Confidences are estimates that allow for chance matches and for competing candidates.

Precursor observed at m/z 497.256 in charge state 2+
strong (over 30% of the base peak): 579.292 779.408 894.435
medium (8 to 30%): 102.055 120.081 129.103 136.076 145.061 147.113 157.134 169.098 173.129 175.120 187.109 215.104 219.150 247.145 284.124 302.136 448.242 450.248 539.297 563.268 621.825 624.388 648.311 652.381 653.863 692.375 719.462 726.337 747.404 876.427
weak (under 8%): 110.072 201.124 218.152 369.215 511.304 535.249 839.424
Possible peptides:
  VDSIEQFR | high
Calculated monoisotopic mass: 992.4927 Da; Share of listed intensity explained: 57%; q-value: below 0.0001; Protein: GatB/Yqey family protein (DVU_1791, Q72B47); Position in protein: 61-68; Measured neutral mass: 992.497 Da; Residues whose order the peaks leave open: Q6-F7
Peak assignments: y(1) at 175.120, y(3) at 450.248, y(4) at 579.292, y(5) at 692.375, y(6) at 779.408, y(7) at 894.435, b(2) at 215.104, b(3) at 302.136, y(7)-H2O at 876.427, b(3)-H2O at 284.124, a(2) at 187.109, SI-CO internal at 173.129, SI internal at 201.124, immonium E at 102.055, immonium F at 120.081
Further peaks fit a co-eluting peptide: GREPVLIYDTEAK, 3+, precursor 497.60. Ions: y(1) at 147.113, y(2) at 218.152, y(4) at 448.242, b(5) at 539.297, y(5) at 563.268, b(6) at 652.381, y(6) at 726.337, y(7) at 839.424

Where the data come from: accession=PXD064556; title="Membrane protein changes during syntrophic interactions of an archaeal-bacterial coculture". Species in the dataset: Nitratidesulfovibrio vulgaris str. Hildenborough and Methanococcus maripaludis S2. Protein digestion was performed with trypsin. Acquisition details: instrument Orbitrap Exploris 480, fragmentation HCD.